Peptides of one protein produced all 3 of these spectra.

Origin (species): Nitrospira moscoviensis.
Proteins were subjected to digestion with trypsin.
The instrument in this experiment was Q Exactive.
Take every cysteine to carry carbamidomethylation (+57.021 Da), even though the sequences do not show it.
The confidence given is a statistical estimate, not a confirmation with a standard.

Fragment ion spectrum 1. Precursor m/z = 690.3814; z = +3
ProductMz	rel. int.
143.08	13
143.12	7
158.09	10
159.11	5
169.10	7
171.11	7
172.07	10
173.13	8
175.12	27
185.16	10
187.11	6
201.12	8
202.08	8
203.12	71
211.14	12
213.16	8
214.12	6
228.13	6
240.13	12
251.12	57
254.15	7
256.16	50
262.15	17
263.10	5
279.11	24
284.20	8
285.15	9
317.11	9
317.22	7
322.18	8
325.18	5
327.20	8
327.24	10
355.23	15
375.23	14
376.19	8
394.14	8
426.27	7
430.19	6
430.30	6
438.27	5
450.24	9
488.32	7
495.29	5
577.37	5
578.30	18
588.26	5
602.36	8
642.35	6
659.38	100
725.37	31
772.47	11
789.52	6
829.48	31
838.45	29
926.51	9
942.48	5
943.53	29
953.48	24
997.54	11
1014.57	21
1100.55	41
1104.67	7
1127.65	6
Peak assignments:
175.12	y1 +R
262.15	y2 +S
375.23	y3 +L
488.32	y4 +L
602.36	y5 +N
659.38	y6 +G
772.47	y7 +I
829.48	y8 +G
943.53	y9 +N
1014.57	y10 +A
1127.65	y11 +L
143.08	b2 +AA
256.16	b3 +L
355.23	b4 +V
426.27	b5 +A
942.48	b10
642.35	y6-NH3
926.51	y9-NH3
997.54	y10-NH3
495.29	b6-H2O
327.24	a4
143.12	internal-VA-CO
171.11	internal-VA
172.07	internal-NG
173.13	internal-SI-CO
185.16	internal-LV-CO
201.12	internal-SI
202.08	internal-NS
213.16	internal-LV
228.13	internal-IN
284.20	internal-ALV
285.15	internal-NGI
317.11	internal-NSD
430.19	internal-INSD
Top hit: AALVASINSDLANGIGNLLSR 0.99

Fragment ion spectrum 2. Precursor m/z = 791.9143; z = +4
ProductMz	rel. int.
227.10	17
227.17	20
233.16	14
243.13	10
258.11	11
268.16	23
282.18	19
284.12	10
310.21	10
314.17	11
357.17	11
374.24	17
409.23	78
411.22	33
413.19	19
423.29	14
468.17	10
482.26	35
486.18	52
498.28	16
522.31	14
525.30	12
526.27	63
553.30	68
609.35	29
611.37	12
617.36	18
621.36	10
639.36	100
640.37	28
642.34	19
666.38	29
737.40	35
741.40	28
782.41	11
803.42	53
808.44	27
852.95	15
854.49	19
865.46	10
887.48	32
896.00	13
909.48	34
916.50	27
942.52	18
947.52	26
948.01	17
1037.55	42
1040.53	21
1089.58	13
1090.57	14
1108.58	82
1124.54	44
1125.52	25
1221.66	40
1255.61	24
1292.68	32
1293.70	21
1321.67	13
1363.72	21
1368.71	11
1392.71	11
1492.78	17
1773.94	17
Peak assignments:
409.23	y3 +PHR
522.31	y4 +L
609.35	y5 +S
737.40	y6 +Q
808.44	y7 +A
909.48	y8 +T
1037.55	y9 +Q
1108.58	y10 +A
1221.66	y11 +I
1363.72	y13 +AA
1492.78	y14 +E
803.42	y15++ +L
1773.94	y17 +PA
887.48	y17++
413.19	b4
526.27	b5 +I
639.36	b6 +I
865.46	b8 +PE
1124.54	b11 +SGD
1090.57	y10-H2O
621.36	b6-H2O
498.28	a5
227.10	internal-PE
227.17	internal-II
243.13	internal-LE
268.16	internal-PAV
282.18	internal-PAL
284.12	internal-DPA
314.17	internal-ALE
411.22	internal-PALE
482.26	internal-PALEA
486.18	internal-PESGD
553.30	internal-PALEAA
Top hit: FAHGIIPESGDPAVPALEAAIAQTAQSLPHR 0.99

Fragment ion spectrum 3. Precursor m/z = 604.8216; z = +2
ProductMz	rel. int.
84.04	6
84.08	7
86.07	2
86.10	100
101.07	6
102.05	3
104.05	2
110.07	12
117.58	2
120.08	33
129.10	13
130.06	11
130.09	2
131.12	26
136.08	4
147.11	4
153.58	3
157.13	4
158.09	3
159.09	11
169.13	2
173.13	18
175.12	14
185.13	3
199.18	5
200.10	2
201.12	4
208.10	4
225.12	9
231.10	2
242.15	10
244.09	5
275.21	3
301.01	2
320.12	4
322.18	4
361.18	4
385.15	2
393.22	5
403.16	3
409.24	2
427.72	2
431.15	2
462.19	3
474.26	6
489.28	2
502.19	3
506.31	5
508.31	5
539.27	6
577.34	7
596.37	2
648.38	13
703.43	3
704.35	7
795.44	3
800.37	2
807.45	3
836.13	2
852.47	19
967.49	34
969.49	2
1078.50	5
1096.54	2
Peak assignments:
175.12	y1 +R
322.18	y2 +F
393.22	y3 +A
506.31	y4 +L
577.34	y5 +A
648.38	y6 +A
795.44	y7 +F
852.47	y8 +G
967.49	y9 +D
242.15	b2 +LQ
158.09	y1-NH3
489.28	y4-NH3
539.27	y10-H2O++
225.12	b2-NH3
157.13	internal-AL-CO
185.13	internal-AL
244.09	internal-QD
320.12	internal-DGF
84.04	immonium Q-NH3
86.10	immonium L/I
101.07	immonium Q
120.08	immonium F
Top hit: LQDGFAALAFR 0.99

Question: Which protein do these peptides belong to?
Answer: Methionine--tRNA ligase (metG, A0A0K2GGT8).

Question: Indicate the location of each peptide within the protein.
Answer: AALVASINSDLANGIGNLLSR (342-362), FAHGIIPESGDPAVPALEAAIAQTAQSLPHR (370-400), LQDGFAALAFR (401-411).

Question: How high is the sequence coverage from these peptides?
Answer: Together they cover 63 out of 662 residues (10%).